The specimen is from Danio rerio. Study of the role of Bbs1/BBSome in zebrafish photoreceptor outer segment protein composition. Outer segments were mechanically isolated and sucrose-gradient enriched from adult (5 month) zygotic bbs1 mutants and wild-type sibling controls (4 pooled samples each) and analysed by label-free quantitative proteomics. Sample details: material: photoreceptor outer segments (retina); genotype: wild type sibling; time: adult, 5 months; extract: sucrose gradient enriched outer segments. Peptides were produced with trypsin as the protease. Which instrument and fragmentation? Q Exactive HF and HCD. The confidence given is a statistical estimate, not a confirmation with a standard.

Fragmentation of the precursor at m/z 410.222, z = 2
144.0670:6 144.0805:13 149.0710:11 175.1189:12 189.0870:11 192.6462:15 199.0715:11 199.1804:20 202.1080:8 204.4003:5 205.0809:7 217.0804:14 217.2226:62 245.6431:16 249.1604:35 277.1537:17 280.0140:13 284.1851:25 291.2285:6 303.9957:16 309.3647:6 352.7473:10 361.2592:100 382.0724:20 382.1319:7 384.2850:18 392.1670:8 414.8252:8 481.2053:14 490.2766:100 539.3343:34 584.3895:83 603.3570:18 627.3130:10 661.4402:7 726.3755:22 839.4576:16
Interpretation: DTLPAFR
Estimated probability: 80%
Competing matches: something unlisted (20%)
Precursor neutral mass: 818.429 Da
Peak labels:
  175.1189 y_1
  490.2766 y_4
  245.6431 y_4++
  603.3570 y_5
  217.0804 b_2
  199.0715 b_2-H2O
  627.3130 b_6-H2O
  189.0870 a_2